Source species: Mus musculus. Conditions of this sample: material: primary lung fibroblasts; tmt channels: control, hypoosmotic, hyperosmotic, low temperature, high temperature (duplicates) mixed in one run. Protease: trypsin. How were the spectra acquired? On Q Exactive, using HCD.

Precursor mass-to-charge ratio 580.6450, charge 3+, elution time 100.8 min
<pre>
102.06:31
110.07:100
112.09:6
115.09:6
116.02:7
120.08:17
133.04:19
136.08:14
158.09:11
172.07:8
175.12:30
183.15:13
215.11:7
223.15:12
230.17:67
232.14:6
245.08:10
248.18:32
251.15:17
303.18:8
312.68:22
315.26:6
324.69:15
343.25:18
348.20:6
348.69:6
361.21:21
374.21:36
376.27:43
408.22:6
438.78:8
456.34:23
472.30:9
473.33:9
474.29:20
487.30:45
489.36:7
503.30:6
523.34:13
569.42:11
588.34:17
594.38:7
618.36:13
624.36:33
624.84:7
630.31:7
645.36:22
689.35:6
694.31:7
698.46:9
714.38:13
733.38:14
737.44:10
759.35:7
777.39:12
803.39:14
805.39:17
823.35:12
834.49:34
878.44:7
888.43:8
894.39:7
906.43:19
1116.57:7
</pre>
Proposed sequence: (+229.16)-MLNGC(+57.02)TPLHLAAGR (0.99)
Theoretical neutral mass: 1738.9174 Da
Precursor error: -2.4 ppm
Explained intensity: 59%
Cleavages seen: 13 of 13
Species: Mus musculus
Observed mass: 1738.913 Da
Peak assignments: 110.07 is H immonium; 112.09 is R-NH3 immonium; 133.04 is C(cam) immonium; 158.09 is y1-NH3; 172.07 is NG internal; 175.12 is y1; 215.11 is y2-NH3; 223.15 is LH-CO internal; 230.17 is whole tag; 232.14 is y2; 251.15 is LH internal; 303.18 is y3; 312.68 is y6^2+; 348.20 is PLH internal; 361.21 is b1; 374.21 is y4; 474.29 is b2; 487.30 is y5; 588.34 is b3; 624.36 is y6; 645.36 is b4; 737.44 is y7; 777.39 is a5; 805.39 is b5; 834.49 is y8; 878.44 is a6; 888.43 is b6-H2O; 906.43 is b6; 1116.57 is b8